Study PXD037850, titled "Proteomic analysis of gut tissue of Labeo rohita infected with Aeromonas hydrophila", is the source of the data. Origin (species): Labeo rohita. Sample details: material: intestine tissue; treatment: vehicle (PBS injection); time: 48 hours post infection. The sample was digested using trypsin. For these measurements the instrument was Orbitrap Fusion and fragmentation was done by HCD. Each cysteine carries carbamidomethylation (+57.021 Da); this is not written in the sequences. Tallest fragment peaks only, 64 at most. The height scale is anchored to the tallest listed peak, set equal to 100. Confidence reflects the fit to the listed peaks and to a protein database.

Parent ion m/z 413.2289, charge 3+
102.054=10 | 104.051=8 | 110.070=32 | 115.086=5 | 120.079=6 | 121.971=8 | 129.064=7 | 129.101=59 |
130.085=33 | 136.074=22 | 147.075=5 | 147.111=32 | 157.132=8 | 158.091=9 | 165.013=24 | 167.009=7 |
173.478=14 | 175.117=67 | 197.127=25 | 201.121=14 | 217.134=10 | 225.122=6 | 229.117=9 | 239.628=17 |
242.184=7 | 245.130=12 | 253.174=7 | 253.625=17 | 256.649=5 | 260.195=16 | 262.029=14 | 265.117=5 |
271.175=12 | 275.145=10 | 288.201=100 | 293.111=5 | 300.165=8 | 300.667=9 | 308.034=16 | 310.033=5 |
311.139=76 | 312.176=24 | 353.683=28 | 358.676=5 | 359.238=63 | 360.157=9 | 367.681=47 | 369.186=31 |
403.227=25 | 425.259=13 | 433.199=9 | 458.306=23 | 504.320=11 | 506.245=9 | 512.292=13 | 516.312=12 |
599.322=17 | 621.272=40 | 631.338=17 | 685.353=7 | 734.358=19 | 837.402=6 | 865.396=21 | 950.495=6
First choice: RPDHDIMLLK (prob. 0.99)
Molecular formula: C54H92N16O15S
Protein's organism: Labeo rohita
Residues the ladder does not order: R1-D3
Assigned peaks:
m/z 104.05: imm(M)
m/z 110.07: imm(H)
m/z 129.10: y1-H2O
m/z 130.09: y1-NH3
m/z 147.11: y1
m/z 242.18: y2-H2O
m/z 253.63: b4²⁺
m/z 260.20: y2
m/z 311.14: b5²⁺
m/z 358.68: b6-H2O²⁺
m/z 360.16: int DIM
m/z 367.68: b6²⁺
m/z 369.19: b3
m/z 433.20: b7²⁺
m/z 504.32: y4
m/z 506.25: b4
m/z 621.27: b5
m/z 734.36: b6
m/z 837.40: a7
m/z 865.40: b7